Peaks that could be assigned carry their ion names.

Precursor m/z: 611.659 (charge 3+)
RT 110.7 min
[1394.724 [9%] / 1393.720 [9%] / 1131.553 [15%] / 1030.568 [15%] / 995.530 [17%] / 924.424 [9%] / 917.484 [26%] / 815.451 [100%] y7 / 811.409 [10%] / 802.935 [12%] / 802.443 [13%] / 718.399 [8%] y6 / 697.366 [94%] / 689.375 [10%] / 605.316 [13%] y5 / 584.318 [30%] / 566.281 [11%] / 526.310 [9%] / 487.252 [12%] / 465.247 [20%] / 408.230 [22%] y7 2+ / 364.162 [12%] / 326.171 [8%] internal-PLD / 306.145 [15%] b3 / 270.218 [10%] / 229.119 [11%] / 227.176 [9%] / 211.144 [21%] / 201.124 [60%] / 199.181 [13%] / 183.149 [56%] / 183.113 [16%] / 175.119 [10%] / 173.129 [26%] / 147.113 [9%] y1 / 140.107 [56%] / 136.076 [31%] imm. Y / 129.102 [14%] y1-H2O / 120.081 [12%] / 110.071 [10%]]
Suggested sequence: AAYLQETGK[Propionyl]PLDETLK, 0.40; alternatively EVPIPEHIDIYHLTR picked at isotope +1, 0.25

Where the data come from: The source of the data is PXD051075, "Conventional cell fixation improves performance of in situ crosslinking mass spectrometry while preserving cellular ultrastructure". The study's record names Escherichia coli and Homo sapiens. Conditions of this sample: strain: A549; material: cells; treatment: 4% formaldehyde fixation; dose: 1 mM labeling reagent; time: 30 min labeling; medium: Ham's F-12K with 10% FBS. The peptides result from digestion with trypsin. Fragmentation: HCD; instrument: Orbitrap Eclipse.